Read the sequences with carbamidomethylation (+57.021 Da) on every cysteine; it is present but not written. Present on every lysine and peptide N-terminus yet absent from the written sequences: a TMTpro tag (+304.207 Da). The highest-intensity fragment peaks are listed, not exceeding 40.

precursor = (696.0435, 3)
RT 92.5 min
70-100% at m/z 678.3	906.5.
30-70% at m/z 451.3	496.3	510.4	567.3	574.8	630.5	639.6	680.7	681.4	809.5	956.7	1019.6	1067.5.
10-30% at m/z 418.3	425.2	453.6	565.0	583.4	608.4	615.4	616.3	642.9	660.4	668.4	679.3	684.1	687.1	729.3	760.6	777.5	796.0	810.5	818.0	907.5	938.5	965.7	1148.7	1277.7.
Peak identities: 425.2 is y3; 496.3 is y4; 567.3 is y5; 809.5 is y7; 938.5 is y8; 1067.5 is y9; 729.3 is y12 2+; 418.3 is b1; 777.5 is b4; 906.5 is b5; 1019.6 is b6; 1148.7 is b7; 574.8 is b7 2+; 1277.7 is b8; 639.6 is b8 2+; 760.6 is b10 2+; 796.0 is b11 2+; 956.7 is b14 2+; 678.3 is y6-H2O; 687.1 is b9-H2O 2+; 630.5 is b3 or b8-H2O 2+; 810.5 is y7 iso1; 907.5 is b5 iso1
Peptide call: LPDFEIEELEAALHR
Estimated confidence: 0.99
Next best: n/a
Molecular formula: C88[13C]7H149N21[15N]2O29; Theoretical neutral mass: 2085.1067 Da; Error: +0.9 ppm; Matched intensity: 68%; Protein match: Chromatin remodeling regulator CECR2 (CECR2, Q9BXF3); Organism: Homo sapiens; Neutral mass: 2085.109 Da; Order taken from the database: P2-D3, L9-E10, L13-H14

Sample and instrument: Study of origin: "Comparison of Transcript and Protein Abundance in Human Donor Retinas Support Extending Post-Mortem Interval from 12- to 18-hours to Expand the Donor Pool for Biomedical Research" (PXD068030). Sample from Homo sapiens. The sample: material: retina (macular punch inferior to fovea); mixed in multiplex: post-mortem interval 12 h and 18 h, 7 donors; fraction: high pH fraction 23% acetonitrile. Cleavage enzyme: trypsin. Setup: Orbitrap Eclipse, CID. Fragment m/z values are accurate only to about 0.5.